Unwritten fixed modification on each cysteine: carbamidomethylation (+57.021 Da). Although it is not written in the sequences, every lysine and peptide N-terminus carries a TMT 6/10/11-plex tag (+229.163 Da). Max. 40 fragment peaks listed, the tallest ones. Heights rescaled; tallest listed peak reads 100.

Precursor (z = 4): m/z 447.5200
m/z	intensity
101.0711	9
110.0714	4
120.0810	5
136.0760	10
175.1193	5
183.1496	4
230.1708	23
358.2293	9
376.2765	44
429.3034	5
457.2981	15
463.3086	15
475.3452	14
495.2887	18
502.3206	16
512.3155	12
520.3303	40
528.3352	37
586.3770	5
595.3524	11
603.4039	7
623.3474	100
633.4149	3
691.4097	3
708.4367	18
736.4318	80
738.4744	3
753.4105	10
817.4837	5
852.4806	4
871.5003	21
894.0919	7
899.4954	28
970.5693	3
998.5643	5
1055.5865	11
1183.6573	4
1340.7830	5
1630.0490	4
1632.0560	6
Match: QHQLYVGVLGSK
ID confidence: very strong, 99%
Lower-ranked matches: nothing close
Modified residues: only the fixed ones
Monoisotopic mass: 1786.0507 Da
Share of listed intensity explained: 75%
Cleavages seen: 11 of 11
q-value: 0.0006
Source protein: N(G),N(G)-dimethylarginine dimethylaminohydrolase 1 (DDAH1, O94760)
Location: 46-57
Organism: Homo sapiens
Ions assigned:
ion	m/z
y1 +K	376.2765
y2 +S	463.3086
y3 +G	520.3303
y4 +L	633.4149
b1 +Q	358.2293
b2 +H	495.2887
b3 +Q	623.3474
b4 +L	736.4318
b5 +Y	899.4954
b6 +V	998.5643
b7 +G	1055.5865
y3-H2O	502.3206
a3	595.3524
a4	708.4367
a5	871.5003
a6	970.5693
Q immonium	101.0711
H immonium	110.0714
Y immonium	136.0760
tag ion	230.1708

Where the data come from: Organism: Homo sapiens. Sample conditions: strain: iPSC line with NKX2-1 GFP and SFTPC tdTomato reporters; material: iPSC-derived alveolar epithelial type 2 cells; genotype: doxycycline-inducible KRAS G12D in AAVS1; extract: whole proteome; tmt mix: doxycycline vs vehicle. For digestion, trypsin was used. Acquired on Q Exactive HF-X. The software merged each recognised isotope cluster into one peak at charge 1.